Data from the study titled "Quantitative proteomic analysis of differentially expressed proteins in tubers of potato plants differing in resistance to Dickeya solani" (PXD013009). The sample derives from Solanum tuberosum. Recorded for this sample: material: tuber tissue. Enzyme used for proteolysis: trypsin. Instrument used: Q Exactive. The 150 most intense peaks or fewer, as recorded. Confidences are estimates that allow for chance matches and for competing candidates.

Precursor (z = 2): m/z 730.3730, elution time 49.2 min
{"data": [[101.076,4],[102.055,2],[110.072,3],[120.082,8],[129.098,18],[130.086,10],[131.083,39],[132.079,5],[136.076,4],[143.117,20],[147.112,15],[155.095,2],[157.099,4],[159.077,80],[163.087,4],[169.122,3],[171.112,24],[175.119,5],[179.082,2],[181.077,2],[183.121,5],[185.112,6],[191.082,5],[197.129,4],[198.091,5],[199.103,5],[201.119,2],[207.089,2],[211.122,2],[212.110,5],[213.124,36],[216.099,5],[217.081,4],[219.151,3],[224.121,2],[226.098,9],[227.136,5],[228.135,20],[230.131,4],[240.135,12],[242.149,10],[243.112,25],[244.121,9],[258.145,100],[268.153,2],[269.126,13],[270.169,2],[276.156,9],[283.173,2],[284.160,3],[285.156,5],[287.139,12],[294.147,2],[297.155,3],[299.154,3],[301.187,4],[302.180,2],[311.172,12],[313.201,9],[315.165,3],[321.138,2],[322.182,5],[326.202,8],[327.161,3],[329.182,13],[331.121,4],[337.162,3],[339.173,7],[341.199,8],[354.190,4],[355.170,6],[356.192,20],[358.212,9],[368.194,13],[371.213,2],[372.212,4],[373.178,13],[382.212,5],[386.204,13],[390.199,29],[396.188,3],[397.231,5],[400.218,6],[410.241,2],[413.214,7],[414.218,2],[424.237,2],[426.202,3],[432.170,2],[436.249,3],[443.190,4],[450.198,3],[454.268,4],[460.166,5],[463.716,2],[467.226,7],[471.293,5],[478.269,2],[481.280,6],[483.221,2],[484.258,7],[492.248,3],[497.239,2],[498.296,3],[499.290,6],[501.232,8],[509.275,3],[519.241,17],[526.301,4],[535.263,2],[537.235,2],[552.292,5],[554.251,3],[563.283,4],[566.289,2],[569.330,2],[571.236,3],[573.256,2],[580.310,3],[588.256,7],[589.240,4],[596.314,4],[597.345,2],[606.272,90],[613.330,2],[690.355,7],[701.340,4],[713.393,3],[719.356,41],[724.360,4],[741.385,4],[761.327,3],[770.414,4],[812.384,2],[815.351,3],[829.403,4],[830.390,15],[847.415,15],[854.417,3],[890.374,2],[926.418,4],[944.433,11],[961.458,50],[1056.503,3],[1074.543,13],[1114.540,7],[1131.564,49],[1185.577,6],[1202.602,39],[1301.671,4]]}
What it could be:
1. SAVAGLNQISENEK	99%
Modifications: none; Chemical formula: C60H102N18O24; Calculated monoisotopic mass: 1458.7314 Da; Precursor error: +0.0 ppm; Share of listed intensity explained: 65%; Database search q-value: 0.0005; Precursor neutral mass: 1458.731 Da
Matched peaks:
immonium E	102.055
y1-NH3	130.086
a2	131.083
int(AV-CO)	143.117
y1	147.112
b2	159.077
int(AV)	171.112
int(SE)	217.081
int(LN)	228.135
b3-H2O	240.135
int(QI)	242.149
b3	258.145
y2	276.156
int(GLN)	285.156
a4	301.187
b4-H2O	311.172
b4	329.182
int(LNQ)	356.192
a5	358.212
b5-H2O	368.194
b5	386.204
y3	390.199
int(GLNQ)	413.214
int(GLNQ) 13C	414.218
int(SENE)	460.166
a6	471.293
b6-H2O	481.280
b6	499.290
y4-H2O	501.232
y4	519.241
y10 2+	566.289
y5	606.272
b7	613.330
y6-H2O	701.340
a8	713.393
y6	719.356
b8-NH3	724.360
b8	741.385
y7-H2O	829.403
y7-NH3	830.390
y7	847.415
y8-NH3	944.433
y8	961.458
y9	1074.543
y10-NH3	1114.540
y10	1131.564
y11-NH3	1185.577
y11	1202.602
y12	1301.671